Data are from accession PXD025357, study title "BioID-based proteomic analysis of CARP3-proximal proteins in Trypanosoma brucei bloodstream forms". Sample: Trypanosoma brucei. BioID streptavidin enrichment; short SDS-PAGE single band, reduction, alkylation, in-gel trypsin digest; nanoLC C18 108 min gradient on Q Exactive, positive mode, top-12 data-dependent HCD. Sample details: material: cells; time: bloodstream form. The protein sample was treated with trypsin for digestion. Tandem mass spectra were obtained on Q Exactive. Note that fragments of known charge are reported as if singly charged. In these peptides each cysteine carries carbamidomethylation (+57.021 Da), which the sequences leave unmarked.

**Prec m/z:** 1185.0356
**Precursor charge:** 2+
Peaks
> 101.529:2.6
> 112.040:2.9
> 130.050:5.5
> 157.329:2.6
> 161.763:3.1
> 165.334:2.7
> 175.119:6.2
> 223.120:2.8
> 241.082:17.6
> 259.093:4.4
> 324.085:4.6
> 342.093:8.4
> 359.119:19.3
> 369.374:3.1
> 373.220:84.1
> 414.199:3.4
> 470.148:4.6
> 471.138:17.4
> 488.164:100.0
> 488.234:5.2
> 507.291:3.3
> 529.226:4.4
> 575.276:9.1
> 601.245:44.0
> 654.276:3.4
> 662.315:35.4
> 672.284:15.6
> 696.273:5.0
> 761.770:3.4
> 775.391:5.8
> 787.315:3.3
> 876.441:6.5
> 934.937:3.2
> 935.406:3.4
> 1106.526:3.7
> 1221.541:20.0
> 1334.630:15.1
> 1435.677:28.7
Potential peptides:
1) [Acetyl]-SENDIADFTIDETTLSSDPTR [secure, 99%]
Modified residues: acetylation on the N-terminus
Elemental formula: C98H153N25O43
Intensity explained: 88%
Backbone bonds with an ion: 16 of 20
Protein match: protein-synthesizing GTPase (Tb11.01.4830, Q382L1)
Taxon: Trypanosoma brucei
Residues the ladder does not order: N3-D4, E12-T13, S17-D18, P19-T20
Explained peaks:
488.16 → b4
373.22 → y3
601.25 → b5
662.32 → y6
1435.68 → y13
1221.54 → y11
359.12 → END internal
241.08 → b2-H2O
471.14 → b4-NH3
672.28 → b6
1334.63 → y12
575.28 → y5
876.44 → y8
175.12 → y1
775.39 → y7
130.05 → b1
470.15 → b4-H2O
259.09 → b2
1106.53 → y10
654.28 → b6-H2O
414.20 → NDIA internal
787.32 → b7